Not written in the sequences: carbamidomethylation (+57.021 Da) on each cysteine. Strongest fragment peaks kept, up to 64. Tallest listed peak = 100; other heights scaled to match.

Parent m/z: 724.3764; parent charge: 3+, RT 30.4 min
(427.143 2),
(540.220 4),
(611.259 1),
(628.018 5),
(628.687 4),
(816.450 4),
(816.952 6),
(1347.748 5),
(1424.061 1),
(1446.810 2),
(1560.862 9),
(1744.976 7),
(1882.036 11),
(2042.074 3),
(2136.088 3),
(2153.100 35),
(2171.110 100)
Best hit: ECHLANVPAHAVITRPETR
Estimated confidence: strong
PTMs: only the fixed ones
Formula: C92H151N31O28S
Calculated mass: 2170.1066 Da
Precursor mass error: +0.4 ppm
Bonds covered: 7 of 18
Precursor neutral mass: 2170.107 Da
Residues whose order the peaks leave open: P8-R19
Ion assignments:
2171.110	p
1882.036	y17
1560.862	y14
1744.976	y16
816.952	y15^2+ iso1
1347.748	y12
628.018	y17^3+
816.450	y15^2+
540.220	b4
2042.074	y18
1446.810	y13
427.143	b3
611.259	b5

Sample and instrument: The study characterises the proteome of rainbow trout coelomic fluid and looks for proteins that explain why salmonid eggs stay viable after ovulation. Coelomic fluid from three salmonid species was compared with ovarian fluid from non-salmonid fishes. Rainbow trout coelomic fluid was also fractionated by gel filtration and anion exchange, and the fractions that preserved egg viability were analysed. Digestion protease: trypsin. Instrument | timsTOF Pro.